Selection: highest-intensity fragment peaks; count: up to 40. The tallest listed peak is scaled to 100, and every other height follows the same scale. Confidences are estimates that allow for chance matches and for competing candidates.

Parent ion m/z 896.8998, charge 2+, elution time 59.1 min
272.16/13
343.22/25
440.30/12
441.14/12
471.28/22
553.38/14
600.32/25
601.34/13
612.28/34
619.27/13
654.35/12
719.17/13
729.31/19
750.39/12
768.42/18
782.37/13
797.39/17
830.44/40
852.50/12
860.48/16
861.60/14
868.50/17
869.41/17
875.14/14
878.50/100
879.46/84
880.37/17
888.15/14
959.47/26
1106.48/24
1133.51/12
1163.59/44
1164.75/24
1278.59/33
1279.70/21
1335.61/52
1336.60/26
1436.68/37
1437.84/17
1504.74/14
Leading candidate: QDLTGDGFETEEGAAPR
Match confidence: firm, 99%
Modified residues: none; Formula: C74H113N21O31; Monoisotopic mass: 1791.7911 Da; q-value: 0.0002; Species: Myxococcus xanthus
Assignments:
- 272.16: y2
- 343.22: y3
- 440.30: b4-18
- 441.14: b4-17
- 471.28: y5
- 600.32: y6
- 612.28: b6-18
- 719.17: y14^2
- 729.31: y7
- 830.44: y8
- 888.15: precursor-18^2
- 959.47: y9
- 1106.48: y10
- 1163.59: y11
- 1164.75: y11 isotope
- 1278.59: y12
- 1279.70: y12 isotope
- 1335.61: y13
- 1336.60: y13 isotope
- 1436.68: y14
- 1437.84: y14 isotope

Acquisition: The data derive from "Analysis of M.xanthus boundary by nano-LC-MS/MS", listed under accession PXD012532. This sample is of Myxococcus xanthus DK 1622 origin. Proteomics of Myxococcus xanthus colony boundaries formed between wild-type DK1622 and the incompatible immunity mutant ΔMXAN_0049 on agar plates. Cells from the boundary zone are compared with cells from non-boundary interaction zones (DK1622 against DK1622 and ΔMXAN_0049 against ΔMXAN_0049), with three biological replicates each. Conditions of this sample: strain: DK1622; material: colony cells from interaction zone; medium: CTT agar (1.5%); pairing: wild type with wild type (non-boundary); genotype: wild type. enzyme=trypsin. Mass spectrometer LTQ Orbitrap Velos, fragmentation CID. Fragment tolerance: 0.5 m/z.